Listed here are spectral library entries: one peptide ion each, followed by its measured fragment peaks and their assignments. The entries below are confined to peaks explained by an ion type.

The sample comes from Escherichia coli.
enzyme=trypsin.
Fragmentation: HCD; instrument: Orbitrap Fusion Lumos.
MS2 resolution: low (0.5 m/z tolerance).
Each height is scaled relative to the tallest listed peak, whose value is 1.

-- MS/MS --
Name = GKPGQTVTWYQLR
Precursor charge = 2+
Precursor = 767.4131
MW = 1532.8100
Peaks
[136.18,0.42] imm(Y), [175.12,0.32] y1, [186.20,0.23] b2
[255.16,0.16] a3, [283.19,0.57] b3, [288.25,0.17] y2
[323.26,0.13] b4-NH3, [340.22,0.11] b4, [399.25,0.13] y3-NH3
[416.31,0.19] y3, [468.29,0.22] b5, [579.38,0.30] y4
[580.30,0.12] y4 iso1, [675.05,0.40] y11++, [866.47,1.00] y6
[867.47,0.34] y6 iso1, [965.56,0.48] y7, [966.56,0.21] y7 iso1
[1066.67,0.65] y8, [1067.62,0.26] y8 iso1, [1194.63,0.13] y9
[1251.71,0.42] y10, [1252.69,0.27] y10 iso1, [1348.81,0.47] y11
[1349.77,0.25] y11 iso1
Probability correct: 99%